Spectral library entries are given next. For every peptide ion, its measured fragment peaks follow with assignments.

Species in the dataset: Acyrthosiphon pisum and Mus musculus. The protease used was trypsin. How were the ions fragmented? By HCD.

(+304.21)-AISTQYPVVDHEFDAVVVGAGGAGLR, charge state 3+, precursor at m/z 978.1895
(110.071) 100 Imm-H
(120.081) 20 Imm-F
(136.076) 74 Imm-Y
(169.134) 22 internal-PV-CO
(175.119) 34 y1
(178.053) 11
(197.128) 19 internal-PV
(198.033) 12
(210.025) 10
(225.098) 9 internal-DH-CO
(230.170) 19
(253.093) 17 internal-DH
(267.109) 13 internal-HE
(305.215) 14 cleaved tag
(321.201) 9
(348.257) 9 a1
(376.252) 40 b1
(382.136) 11 internal-DHE
(411.224) 21 internal-PVVD
(451.320) 18
(489.336) 34 b2
(530.305) 11 y6
(576.368) 25 b3
(601.342) 9 y7
(658.364) 48 y8
(659.407) 13 b4-H2O
(677.416) 24 b4
(744.916) 10
(757.432) 42 y9
(758.912) 12
(777.480) 11 a5
(787.465) 14 b5-H2O
(805.474) 98 b5
(809.436) 9
(822.932) 14 b12 2+
(823.434) 25 b12 2+ isotope
(856.501) 55 y10
(940.543) 17 a6
(953.980) 16 b14 2+
(954.482) 35
(955.569) 29 y11
(968.539) 95 b6
(972.855) 9
(983.515) 16
(989.497) 9 b15 2+
(990.000) 24
(1026.607) 70 y12
(1039.534) 16
(1141.634) 34 y13
(1142.637) 35 y13 isotope
(1164.662) 17 b8
(1263.730) 9 b9
(1288.703) 51 y14
(1289.706) 70 y14 isotope
(1378.757) 18 b10
(1379.759) 20 b10 isotope
(1390.226) 15
(1417.746) 29 y15
(1418.748) 45 y15 isotope
(1554.805) 18 y16
(1555.806) 31 y16 isotope
(1669.831) 11 y17
(1670.834) 22
(1769.904) 9
Match confidence: 99%

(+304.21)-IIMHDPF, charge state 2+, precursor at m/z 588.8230
(110.071) 100 Imm-H
(115.087) 1
(120.081) 11 Imm-F
(136.076) 9
(138.066) 1
(158.092) 1
(159.092) 2
(165.066) 1
(166.061) 2
(166.086) 3 y1
(167.082) 1
(175.119) 5
(178.053) 3
(181.108) 4
(182.092) 1
(185.092) 11 internal-DP-CO
(196.060) 3
(210.025) 3
(213.087) 7 internal-DP
(217.134) 1
(225.098) 2 internal-HD-CO
(230.170) 6
(235.083) 2
(248.194) 1
(253.093) 29 internal-HD
(263.139) 69 y2
(269.107) 5 internal-MH
(281.088) 1
(301.119) 4
(305.214) 10 cleaved tag
(343.129) 5
(348.257) 1
(366.123) 1
(378.166) 6 y3
(378.249) 1
(382.191) 1 internal-IMH
(384.134) 10 internal-MHD
(386.247) 4
(388.288) 2
(390.304) 16 a1
(400.244) 8 b4 2+
(418.299) 52 b1
(421.766) 6
(443.760) 3
(451.320) 5
(457.758) 24 b5 2+
(497.217) 5 y4-H2O
(503.388) 4 a2
(515.225) 2 y4
(522.357) 3
(531.383) 73 b2
(548.408) 2
(634.428) 9 a3
(661.421) 1
(662.324) 1
(662.423) 96 b3
(753.372) 1
(757.382) 2
(759.393) 3
(771.486) 7 a4
(799.481) 6 b4
(816.509) 1
(842.523) 1
(914.509) 17 b5
Match confidence: 98%

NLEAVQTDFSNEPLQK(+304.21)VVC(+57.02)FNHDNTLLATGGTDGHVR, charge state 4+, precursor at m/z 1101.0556
(110.071) 10 Imm-H
(120.081) 12 Imm-F
(143.118) 6
(155.118) 11
(175.119) 20 y1
(183.113) 14
(200.139) 97 a2
(201.087) 11 internal-EA
(211.108) 20 b2-NH3
(228.134) 100 b2
(230.170) 10
(243.134) 7 internal-LE
(298.140) 7
(305.214) 6 cleaved tag
(314.171) 9 internal-LEA
(324.155) 6
(339.166) 5 b3-H2O
(340.151) 10 b3-NH3
(345.141) 5 internal-QTD
(357.177) 63 b3
(388.288) 6
(410.204) 6 b4-H2O
(411.188) 13 b4-NH3
(428.214) 60 b4
(468.268) 67 y4
(499.288) 6 a5
(527.283) 14 b5
(741.364) 9 y7
(771.506) 7 internal-PLQK(+304.21)
(798.386) 30 y8
(805.301) 7
(832.411) 7 y16 2+
(870.574) 9 internal-PLQK(+304.21)V
(899.433) 38 y9
(969.643) 7 internal-PLQK(+304.21)VV
(970.471) 48 y10
(1012.865) 6
(1018.538) 8 y25 3+
(1018.870) 25 y25 3+ isotope
(1042.985) 6 y19 2+
(1043.485) 11 y19 2+ isotope
(1083.555) 33 y11
(1092.519) 5 y20 2+
(1128.910) 11
(1142.553) 5
(1172.259) 8
(1177.933) 15
(1196.640) 14 y12
(1210.603) 7
(1216.275) 10
(1243.953) 5
(1249.958) 15
(1280.967) 8
(1286.640) 9
(1286.971) 25
(1292.643) 8
(1297.688) 8 y13
(1325.667) 7
(1358.705) 7
(1392.689) 5
(1411.730) 18 y14
(1526.757) 10 y15
(1527.301) 6 y25 2+
(1527.794) 25
Match confidence: 99%